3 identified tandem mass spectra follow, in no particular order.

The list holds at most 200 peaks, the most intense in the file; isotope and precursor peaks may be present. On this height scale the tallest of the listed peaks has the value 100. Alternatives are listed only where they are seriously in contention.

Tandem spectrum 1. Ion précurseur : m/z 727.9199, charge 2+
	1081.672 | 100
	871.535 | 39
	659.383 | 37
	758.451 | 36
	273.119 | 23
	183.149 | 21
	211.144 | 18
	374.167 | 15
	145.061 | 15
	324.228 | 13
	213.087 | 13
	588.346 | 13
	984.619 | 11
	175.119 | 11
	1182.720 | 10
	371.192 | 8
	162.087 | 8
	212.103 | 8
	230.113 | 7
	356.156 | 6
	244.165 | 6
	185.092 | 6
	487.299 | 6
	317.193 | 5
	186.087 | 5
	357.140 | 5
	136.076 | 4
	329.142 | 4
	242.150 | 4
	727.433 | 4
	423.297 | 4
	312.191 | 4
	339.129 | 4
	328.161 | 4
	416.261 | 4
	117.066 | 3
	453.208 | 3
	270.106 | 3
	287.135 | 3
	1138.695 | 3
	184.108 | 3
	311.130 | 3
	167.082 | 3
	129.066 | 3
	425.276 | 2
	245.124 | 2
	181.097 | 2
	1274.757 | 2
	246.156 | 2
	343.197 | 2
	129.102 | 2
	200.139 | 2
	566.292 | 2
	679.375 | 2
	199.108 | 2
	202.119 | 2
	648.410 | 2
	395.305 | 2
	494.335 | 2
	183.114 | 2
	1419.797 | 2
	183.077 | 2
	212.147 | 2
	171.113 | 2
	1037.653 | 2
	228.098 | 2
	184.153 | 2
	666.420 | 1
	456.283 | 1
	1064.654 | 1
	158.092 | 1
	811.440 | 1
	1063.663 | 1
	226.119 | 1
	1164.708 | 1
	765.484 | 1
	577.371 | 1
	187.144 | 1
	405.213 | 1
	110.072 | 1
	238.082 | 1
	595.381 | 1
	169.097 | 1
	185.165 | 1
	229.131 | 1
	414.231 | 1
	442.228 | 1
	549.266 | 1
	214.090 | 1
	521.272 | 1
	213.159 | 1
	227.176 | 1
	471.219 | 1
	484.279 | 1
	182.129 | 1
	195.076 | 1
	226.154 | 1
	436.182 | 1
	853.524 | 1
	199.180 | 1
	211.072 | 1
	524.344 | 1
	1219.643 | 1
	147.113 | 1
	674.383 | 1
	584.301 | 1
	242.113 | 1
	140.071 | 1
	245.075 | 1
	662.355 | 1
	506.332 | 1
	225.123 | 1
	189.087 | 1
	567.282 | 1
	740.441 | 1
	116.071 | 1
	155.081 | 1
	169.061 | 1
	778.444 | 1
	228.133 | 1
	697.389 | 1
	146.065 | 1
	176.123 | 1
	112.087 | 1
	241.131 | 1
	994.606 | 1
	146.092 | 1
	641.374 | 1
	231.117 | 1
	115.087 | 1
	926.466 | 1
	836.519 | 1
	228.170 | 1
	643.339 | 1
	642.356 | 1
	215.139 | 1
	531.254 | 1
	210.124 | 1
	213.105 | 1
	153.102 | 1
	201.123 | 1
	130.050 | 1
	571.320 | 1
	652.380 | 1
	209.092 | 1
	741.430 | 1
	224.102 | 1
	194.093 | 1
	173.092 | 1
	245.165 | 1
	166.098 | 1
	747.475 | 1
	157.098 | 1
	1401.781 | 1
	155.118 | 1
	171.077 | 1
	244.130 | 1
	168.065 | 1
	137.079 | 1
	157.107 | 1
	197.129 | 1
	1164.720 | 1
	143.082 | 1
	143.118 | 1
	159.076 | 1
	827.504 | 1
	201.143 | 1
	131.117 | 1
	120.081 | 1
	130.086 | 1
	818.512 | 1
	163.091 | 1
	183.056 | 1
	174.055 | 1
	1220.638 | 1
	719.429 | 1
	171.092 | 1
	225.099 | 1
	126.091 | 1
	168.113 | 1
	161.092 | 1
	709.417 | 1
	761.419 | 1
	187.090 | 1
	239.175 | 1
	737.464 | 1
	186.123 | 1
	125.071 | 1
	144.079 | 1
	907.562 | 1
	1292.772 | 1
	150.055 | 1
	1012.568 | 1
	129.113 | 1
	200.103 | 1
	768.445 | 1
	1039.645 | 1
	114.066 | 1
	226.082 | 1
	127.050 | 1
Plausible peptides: {"SGQTPILVATAVAAR": "confident"}
Share of listed intensity explained: 76%
Annotated peaks:
y1: 175.119
y2: 246.156
y3: 317.193
y4: 416.261
y5: 487.299
y6: 588.346
y7: 659.383
y8: 758.451
y9: 871.535
y10: 984.619
y11: 1081.672
y12: 1182.720
b2: 145.061
b3: 273.119
b4: 374.167
b5: 471.219
b6: 584.301
b7: 697.389
y1-H2O: 157.107
y1-NH3: 158.092
y2-NH3: 229.131
y6-NH3: 571.320
y7-H2O: 641.374
y7-NH3: 642.356
y8-H2O: 740.441
y8-NH3: 741.430
y9-H2O: 853.524
y11-H2O: 1063.663
y11-NH3: 1064.654
y12-H2O: 1164.708
y13-H2O: 1292.772
b2-H2O: 127.050
b4-H2O: 356.156
b4-NH3: 357.140
b5-H2O: 453.208
b6-H2O: 566.292
b6-NH3: 567.282
b7-H2O: 679.375
b8-H2O: 778.444
a2: 117.066
a3: 245.124
AA-CO internal: 115.087
AA internal: 143.082
VA-CO internal: 143.118
AT-H2O internal: 155.081
VA internal: 171.113
AT internal: 173.092
TP-H2O internal: 181.097
PI-CO internal: 183.149
LV-CO internal: 185.165
GQ internal: 186.087
TP internal: 199.108
IL-CO internal: 199.180
QT-CO internal: 202.119
PI internal: 211.144
QT-H2O internal: 212.103
LV internal: 213.159
ATA-H2O internal: 226.119
IL internal: 227.176
QT internal: 230.113
AVA internal: 242.150
ATA internal: 244.130
GQT internal: 287.135
TPI internal: 312.191
PIL internal: 324.228
VATA internal: 343.197
PILV internal: 423.297
TPIL internal: 425.276
PILVA internal: 494.335
PILVAT internal: 595.381
R-NH3 immonium: 112.087
R immonium: 129.113
b2 isotope: 146.065
y1 isotope: 176.123
PI-CO internal isotope: 184.153
GQ internal isotope: 187.090
PI internal isotope: 212.147
QT-H2O internal isotope: 213.105
QT internal isotope: 231.117

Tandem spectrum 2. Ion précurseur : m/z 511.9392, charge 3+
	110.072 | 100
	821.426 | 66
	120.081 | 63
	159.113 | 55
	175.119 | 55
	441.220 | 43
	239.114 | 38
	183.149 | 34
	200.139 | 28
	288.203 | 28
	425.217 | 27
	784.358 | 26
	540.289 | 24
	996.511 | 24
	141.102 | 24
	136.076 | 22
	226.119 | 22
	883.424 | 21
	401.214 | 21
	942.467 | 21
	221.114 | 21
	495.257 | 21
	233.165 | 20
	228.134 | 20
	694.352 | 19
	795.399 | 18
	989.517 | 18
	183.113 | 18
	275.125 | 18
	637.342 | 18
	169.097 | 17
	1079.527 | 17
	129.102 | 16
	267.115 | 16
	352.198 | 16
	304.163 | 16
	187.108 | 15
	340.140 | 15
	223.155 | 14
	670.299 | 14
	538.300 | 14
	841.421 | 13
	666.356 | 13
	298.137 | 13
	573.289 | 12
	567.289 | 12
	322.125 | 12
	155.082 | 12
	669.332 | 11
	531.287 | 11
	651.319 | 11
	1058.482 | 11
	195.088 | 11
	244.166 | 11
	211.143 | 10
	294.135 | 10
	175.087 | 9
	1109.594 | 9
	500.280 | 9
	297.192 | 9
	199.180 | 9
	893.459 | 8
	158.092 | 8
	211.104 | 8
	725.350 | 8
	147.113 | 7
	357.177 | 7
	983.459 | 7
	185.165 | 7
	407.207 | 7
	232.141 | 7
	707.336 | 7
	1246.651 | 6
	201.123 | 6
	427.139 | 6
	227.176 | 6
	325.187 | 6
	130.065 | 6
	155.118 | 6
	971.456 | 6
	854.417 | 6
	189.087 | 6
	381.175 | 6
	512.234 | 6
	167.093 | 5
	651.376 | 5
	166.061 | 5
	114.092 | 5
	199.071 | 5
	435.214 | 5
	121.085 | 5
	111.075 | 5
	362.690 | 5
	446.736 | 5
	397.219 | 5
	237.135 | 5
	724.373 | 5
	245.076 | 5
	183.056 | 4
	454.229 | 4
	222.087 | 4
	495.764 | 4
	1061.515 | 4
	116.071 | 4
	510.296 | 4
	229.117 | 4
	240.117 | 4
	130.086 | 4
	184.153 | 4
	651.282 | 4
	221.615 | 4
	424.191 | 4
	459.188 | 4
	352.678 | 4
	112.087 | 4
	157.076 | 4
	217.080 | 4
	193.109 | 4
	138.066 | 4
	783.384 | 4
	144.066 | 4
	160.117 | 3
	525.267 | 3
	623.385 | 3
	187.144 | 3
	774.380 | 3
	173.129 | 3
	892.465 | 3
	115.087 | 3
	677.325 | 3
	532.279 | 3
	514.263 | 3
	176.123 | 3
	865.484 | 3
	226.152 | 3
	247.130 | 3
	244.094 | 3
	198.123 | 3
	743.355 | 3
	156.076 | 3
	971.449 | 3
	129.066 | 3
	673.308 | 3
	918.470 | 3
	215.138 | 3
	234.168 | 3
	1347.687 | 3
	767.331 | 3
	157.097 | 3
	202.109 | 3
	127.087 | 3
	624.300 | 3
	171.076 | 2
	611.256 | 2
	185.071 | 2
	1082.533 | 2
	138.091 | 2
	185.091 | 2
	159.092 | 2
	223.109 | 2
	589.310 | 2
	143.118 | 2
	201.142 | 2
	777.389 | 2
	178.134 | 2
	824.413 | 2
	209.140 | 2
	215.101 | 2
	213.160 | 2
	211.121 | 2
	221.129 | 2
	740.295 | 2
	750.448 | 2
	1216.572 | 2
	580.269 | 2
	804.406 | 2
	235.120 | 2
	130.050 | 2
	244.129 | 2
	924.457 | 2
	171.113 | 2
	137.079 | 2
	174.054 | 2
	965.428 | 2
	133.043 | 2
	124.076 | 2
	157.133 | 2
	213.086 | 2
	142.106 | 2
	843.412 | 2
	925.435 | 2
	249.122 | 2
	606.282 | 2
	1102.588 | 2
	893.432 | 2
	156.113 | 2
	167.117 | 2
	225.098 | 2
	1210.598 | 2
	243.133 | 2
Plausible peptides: {"SVTHILVDEVHER": "confident"}
Share of listed intensity explained: 31%
Annotated peaks:
y1: 175.119
y2: 304.163
y3: 441.220
y3++: 221.114
y4: 540.289
y5: 669.332
y6: 784.358
y7: 883.424
y8: 996.511
y9: 1109.594
y10: 1246.651
b2: 187.108
b4: 425.217
b5: 538.300
b6: 651.376
b7: 750.448
b8: 865.484
y1-NH3: 158.092
y3-NH3: 424.191
y5-H2O: 651.319
y6-NH3: 767.331
b2-H2O: 169.097
b4-H2O: 407.207
a2: 159.113
a4: 397.219
a6: 623.385
THI internal: 352.198
H immonium: 110.072
R-NH3 immonium: 112.087
H immonium isotope: 111.075
a2 isotope: 160.117
y1 isotope: 176.123
y3++ isotope: 221.615

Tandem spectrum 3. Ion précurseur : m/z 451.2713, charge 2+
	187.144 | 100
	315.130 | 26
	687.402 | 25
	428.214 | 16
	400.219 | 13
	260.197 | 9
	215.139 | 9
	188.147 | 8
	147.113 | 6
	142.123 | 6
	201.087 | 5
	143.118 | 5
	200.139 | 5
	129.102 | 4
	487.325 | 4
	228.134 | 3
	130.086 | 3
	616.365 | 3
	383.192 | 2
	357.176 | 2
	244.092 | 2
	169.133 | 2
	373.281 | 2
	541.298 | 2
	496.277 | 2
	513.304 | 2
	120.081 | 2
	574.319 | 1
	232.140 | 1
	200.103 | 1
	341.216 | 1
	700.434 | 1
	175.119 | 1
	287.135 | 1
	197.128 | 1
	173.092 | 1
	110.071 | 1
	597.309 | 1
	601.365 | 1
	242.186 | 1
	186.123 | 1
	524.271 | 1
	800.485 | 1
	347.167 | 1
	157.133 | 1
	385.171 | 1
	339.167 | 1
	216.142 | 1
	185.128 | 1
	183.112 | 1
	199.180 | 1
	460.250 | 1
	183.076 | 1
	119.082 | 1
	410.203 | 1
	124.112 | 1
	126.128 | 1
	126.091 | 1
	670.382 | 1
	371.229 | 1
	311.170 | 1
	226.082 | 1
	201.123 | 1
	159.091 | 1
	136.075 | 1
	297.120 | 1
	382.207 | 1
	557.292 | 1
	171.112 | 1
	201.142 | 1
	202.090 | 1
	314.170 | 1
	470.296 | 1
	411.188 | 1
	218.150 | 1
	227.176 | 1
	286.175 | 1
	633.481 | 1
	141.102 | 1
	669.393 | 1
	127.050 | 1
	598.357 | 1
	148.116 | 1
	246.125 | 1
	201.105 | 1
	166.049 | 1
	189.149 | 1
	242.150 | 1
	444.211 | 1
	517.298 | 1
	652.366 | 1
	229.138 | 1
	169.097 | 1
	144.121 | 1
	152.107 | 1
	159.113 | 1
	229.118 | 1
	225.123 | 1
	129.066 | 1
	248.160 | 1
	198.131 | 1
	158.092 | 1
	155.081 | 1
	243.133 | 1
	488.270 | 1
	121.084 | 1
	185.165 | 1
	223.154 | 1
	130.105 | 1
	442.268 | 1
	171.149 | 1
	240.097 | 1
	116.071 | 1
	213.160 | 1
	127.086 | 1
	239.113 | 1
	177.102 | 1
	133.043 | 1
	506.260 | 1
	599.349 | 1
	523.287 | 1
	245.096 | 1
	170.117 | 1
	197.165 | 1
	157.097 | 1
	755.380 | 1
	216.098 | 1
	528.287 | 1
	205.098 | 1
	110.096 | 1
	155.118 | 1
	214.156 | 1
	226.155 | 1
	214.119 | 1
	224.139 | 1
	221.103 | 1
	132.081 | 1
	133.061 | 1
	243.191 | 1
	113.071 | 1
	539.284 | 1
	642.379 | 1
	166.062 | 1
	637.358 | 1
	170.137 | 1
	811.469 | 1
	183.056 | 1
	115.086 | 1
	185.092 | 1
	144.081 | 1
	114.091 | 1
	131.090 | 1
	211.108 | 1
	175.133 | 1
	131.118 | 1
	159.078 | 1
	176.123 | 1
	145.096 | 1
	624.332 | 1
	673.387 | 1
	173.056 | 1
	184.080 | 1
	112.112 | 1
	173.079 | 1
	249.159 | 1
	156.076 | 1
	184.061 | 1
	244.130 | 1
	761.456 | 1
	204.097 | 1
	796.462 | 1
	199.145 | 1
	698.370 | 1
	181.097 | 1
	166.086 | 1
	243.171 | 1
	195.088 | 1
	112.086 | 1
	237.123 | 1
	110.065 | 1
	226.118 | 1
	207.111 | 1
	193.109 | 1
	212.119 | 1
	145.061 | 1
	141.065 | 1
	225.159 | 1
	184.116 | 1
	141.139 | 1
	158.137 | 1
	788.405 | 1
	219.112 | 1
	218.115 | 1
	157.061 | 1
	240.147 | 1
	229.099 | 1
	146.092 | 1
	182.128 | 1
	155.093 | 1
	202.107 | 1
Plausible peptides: {"TIAENIIK": "confident"}
Share of listed intensity explained: 77%
Annotated peaks:
y1: 147.113
y2: 260.197
y3: 373.281
y4: 487.325
y5: 616.365
y6: 687.402
y7: 800.485
b2: 215.139
b3: 286.175
y1-H2O: 129.102
y1-NH3: 130.086
y2-H2O: 242.186
y2-NH3: 243.171
y4-NH3: 470.296
y5-H2O: 598.357
y6-H2O: 669.393
y6-NH3: 670.382
b2-H2O: 197.128
b6-H2O: 624.332
a2: 187.144
prec-H2O++: 442.268
IA-CO internal: 157.133
AE-CO internal: 173.092
AE-H2O internal: 183.076
IA internal: 185.128
II-CO internal: 199.180
NI-CO internal: 200.139
AE internal: 201.087
EN-CO internal: 216.098
EN-H2O internal: 226.082
II internal: 227.176
NI internal: 228.134
EN internal: 244.092
AEN-H2O internal: 297.120
IAE internal: 314.170
AEN internal: 315.130
ENI-H2O internal: 339.167
NII internal: 341.216
ENI internal: 357.176
IAEN internal: 428.214
y1-H2O isotope: 130.105
y1-NH3 isotope: 131.090
y1 isotope: 148.116
IA-CO internal isotope: 158.137
AE-H2O internal isotope: 184.080
a2 isotope: 188.147
a2 2nd isotope: 189.149
b2-H2O isotope: 198.131
b2 isotope: 216.142
NI internal isotope: 229.138
y2-H2O isotope: 243.191
EN internal isotope: 245.096

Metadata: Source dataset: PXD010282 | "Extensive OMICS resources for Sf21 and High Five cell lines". The study covers Spodoptera frugiperda and Trichoplusia ni. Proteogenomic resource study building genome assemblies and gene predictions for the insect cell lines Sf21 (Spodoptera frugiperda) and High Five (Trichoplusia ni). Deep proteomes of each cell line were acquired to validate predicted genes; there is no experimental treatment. The digesting enzyme was trypsin. Charge deconvolution was applied to those fragments whose charge was readable.